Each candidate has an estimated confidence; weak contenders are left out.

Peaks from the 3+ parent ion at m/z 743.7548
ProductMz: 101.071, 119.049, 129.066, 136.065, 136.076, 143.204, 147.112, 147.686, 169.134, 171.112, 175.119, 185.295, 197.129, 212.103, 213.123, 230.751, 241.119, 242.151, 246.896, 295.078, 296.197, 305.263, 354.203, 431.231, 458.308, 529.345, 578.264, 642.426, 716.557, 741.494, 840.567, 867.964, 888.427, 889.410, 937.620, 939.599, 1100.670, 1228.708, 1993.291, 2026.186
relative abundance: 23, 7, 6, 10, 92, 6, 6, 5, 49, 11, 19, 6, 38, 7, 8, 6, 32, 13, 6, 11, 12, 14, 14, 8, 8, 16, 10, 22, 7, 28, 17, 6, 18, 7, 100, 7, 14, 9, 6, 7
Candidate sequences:
  VAIM[Oxidation]M[Oxidation]PNVLQYPVVLAAVLR (99%)
Mods: oxidation on M4 and oxidation on M5; Calculated mass: 2228.2425 Da; Error: +0.0 ppm; Explained intensity: 75%; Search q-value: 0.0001; Protein match: Long-chain-fatty-acid--CoA ligase (fadD3, Q0K6K9); Residues: 76-95; Species: Cupriavidus necator; Stretches of unproven order: V1-A2, I3-M4, P6-V8, L9-Q10, A17-L19
Identified fragments: y1 at 175.119 | y4 at 458.308 | y5 at 529.345 | y6 at 642.426 | y7 at 741.494 | y8 at 840.567 | y9 at 937.620 | y10 at 1100.670 | b2 at 171.112 | b4 at 431.231 | b5 at 578.264 | b8 at 888.427 | int PV-CO at 169.134 | int PV at 197.129 | int PN at 212.103 | int LQ at 242.151 | int M[Oxidation]M[Oxidation] at 295.078 | int PVV at 296.197 | imm(Q) at 101.071 | imm(Y) at 136.076

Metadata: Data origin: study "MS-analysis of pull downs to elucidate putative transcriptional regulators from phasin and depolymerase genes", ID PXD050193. Species sampled: Cupriavidus necator H16. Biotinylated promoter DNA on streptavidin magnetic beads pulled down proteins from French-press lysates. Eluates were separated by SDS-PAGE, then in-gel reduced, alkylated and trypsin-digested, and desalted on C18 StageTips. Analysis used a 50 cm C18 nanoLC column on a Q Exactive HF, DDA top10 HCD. Experimental condition: strain: Re2058/pCB113 (derived from H16); material: promoter pull-down eluate from crude protein extract; medium: mineral salts medium with canola oil and urea; treatment: promoter DNA pull-down. Protease: trypsin. The mass spectrometer was Q Exactive HF. Peaks come from MaxQuant's processed lists, in which most multiply charged fragments are given as 1+.